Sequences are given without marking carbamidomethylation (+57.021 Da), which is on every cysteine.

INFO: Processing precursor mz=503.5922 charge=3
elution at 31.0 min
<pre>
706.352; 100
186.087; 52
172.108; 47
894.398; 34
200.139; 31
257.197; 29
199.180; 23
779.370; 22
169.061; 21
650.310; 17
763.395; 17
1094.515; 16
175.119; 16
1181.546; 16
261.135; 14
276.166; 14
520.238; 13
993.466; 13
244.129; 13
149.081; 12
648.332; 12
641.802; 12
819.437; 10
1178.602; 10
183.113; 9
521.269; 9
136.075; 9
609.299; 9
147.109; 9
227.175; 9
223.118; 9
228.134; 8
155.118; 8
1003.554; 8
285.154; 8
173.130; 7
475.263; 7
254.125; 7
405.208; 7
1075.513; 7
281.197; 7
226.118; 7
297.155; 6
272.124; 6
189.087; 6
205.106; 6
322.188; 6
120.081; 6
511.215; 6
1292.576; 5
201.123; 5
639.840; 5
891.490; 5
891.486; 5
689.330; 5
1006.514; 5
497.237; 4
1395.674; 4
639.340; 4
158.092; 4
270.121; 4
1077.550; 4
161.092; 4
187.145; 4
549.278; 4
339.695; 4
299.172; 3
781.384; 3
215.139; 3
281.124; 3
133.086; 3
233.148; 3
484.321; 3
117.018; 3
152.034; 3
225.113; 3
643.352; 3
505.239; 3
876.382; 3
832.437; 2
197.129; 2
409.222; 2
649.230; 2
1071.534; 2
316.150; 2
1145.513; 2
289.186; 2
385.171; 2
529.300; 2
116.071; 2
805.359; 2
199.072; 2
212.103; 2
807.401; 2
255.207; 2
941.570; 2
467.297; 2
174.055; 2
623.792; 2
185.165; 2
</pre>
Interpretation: ILTSTVDMKDETR
Est. probability: 99%
Competing matches: none close
Mods: none | Chemical formula: C62H109N17O24S | Calculated mass: 1507.7552 Da | Intensity explained: 25% | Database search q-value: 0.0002 | Protein: DNA/RNA-binding protein Alba-like domain-containing protein (LOC112290063, A9SRM2) | Protein positions: 78-90 | Precursor neutral mass: 1507.755 Da | Order not fixed by the main ion series: none
Annotation: 175.119: y1, 276.166: y2, 405.208: y3, 520.238: y4, 648.332: y5, 779.370: y6, 894.398: y7, 993.466: y8, 497.237: y8++, 1094.515: y9, 1181.546: y10, 641.802: y11++, 1395.674: y12, 227.175: b2, 158.092: y1-NH3, 876.382: y7-H2O, 199.180: a2, 316.150: internal-TVD
Probably co-isolated: NIVTADKLESTASR, 3+, precursor 502.27. Ions: 228.134: b2, 521.269: y5, 650.310: y6, 763.395: y7, 891.490: y8, 1006.514: y9, 1077.550: y10, 1178.602: y11

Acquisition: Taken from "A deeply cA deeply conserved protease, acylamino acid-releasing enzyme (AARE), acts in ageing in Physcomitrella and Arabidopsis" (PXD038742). The sample: organism: Physcomitrella patens. Digestion was done with trypsin. Instrument for these spectra: Q Exactive.